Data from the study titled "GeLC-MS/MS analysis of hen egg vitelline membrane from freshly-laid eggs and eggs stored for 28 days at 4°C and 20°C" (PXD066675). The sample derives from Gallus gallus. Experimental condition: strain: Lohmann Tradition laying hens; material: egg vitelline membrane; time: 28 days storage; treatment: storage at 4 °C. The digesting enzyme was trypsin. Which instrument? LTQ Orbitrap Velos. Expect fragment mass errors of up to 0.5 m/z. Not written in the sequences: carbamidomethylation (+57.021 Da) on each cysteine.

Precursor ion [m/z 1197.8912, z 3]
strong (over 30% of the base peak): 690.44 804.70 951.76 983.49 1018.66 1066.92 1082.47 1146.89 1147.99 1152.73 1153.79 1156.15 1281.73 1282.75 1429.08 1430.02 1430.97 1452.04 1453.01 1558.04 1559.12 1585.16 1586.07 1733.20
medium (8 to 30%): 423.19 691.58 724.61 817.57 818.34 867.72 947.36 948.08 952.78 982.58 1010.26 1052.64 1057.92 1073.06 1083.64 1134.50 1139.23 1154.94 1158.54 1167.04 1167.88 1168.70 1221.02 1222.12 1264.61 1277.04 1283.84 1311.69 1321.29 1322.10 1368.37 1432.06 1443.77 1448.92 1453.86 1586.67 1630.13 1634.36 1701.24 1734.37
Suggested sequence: HGLDNYRGYSLGN(+0.98)WVCAAKFESNFNTQATNR (70%) / HGLDN(+0.98)YRGYSLGNWVCAAKFESNFNTQATNR (10%)
Measured neutral mass: 3590.652 Da
Marked peaks (top candidate): b(18)++ at 1018.66 | y(6)+ at 690.44 | b(19)++ at 1082.47 | b(25)++ at 1452.04 | y(12)+ at 1429.08 | y(10)+ at 1152.73 | y(27)++ at 1585.16 | y(7)+ at 804.70 | y(8)+ at 951.76 | b(20)++ at 1156.15 | y(11)+ at 1281.73 | y(20)++ at 1158.54 | b(21)++ at 1221.02 | b(23)++ at 1321.29 | y(8)+ iso1 at 952.78 | b(15)++ at 867.72 | b(11)+ at 1277.04 | y(6)+ iso1 at 691.58 | b(13)+ at 1448.92